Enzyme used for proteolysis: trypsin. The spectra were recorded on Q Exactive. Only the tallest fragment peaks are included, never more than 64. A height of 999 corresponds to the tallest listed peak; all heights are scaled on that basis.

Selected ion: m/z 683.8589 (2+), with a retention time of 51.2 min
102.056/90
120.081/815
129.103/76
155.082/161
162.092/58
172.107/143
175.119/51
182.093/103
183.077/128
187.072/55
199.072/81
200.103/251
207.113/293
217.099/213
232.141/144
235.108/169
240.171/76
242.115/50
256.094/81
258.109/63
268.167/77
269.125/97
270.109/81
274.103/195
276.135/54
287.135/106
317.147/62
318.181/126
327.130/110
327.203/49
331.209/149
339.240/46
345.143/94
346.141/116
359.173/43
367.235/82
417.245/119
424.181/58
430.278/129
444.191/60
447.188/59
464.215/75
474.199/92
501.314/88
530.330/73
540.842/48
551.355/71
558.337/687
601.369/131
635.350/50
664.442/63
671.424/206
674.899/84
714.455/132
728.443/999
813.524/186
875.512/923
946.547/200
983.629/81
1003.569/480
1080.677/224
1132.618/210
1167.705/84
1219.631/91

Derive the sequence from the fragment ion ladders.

The precursor at m/z 683.8589 with charge 2+ has a neutral mass of 1365.703 Da.

y series (read from the C-terminus; start 19.018, water plus a proton):
y1 175.119: +156.101 = R
y2 232.141: +57.022 = G
y3 331.209: +99.068 = V
y4 430.278: +99.069 = V
y5 501.314: +71.036 = A
y6 558.337: +57.023 = G
y7 671.424: +113.087 = L/I
y8 728.443: +57.019 = G
y9 875.512: +147.069 = F
y10 946.547: +71.035 = A
y11 1003.569: +57.022 = G
y12 1132.618: +129.049 = E
Remaining mass between the last y ion and MH+: 234.09 = a gap that fits A + Y, or F + S, or H + P (order open)

That gives (234.09 Da)EGAFGLGAVVGR; these steps do not settle the rest. Leu and Ile weigh the same, so both are written L.

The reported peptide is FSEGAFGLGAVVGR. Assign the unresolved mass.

234.09 Da is FS, whose residues add up to 234.100.
The peptide's calculated mass is 1365.704 Da.

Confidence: high, 99%
Explained peaks:
* 102.06 = immonium E
* 120.08 = immonium F
* 175.12 = y1
* 187.07 = int EG
* 207.11 = a2
* 217.10 = b2-H2O
* 232.14 = y2
* 235.11 = b2
* 256.09 = int SEG-H2O
* 258.11 = int EGA
* 274.10 = int SEG
* 276.14 = int GAF
* 318.18 = int FGL
* 327.20 = int GAVV
* 331.21 = y3
* 345.14 = int SEGA
* 346.14 = b3-H2O
* 430.28 = y4
* 474.20 = b5-H2O
* 501.31 = y5
* 558.34 = y6
* 671.42 = y7
* 728.44 = y8
* 875.51 = y9
* 946.55 = y10
* 1003.57 = y11
* 1132.62 = y12
Likely co-fragmented peptide: QASPGIVIALVGNK/2 at m/z 683.91, with b2 200.10, b3 287.14, y4 417.25, y5 530.33, y6 601.37, y7 714.46, y8 813.52, y10 983.63, y11 1080.68, y12 1167.71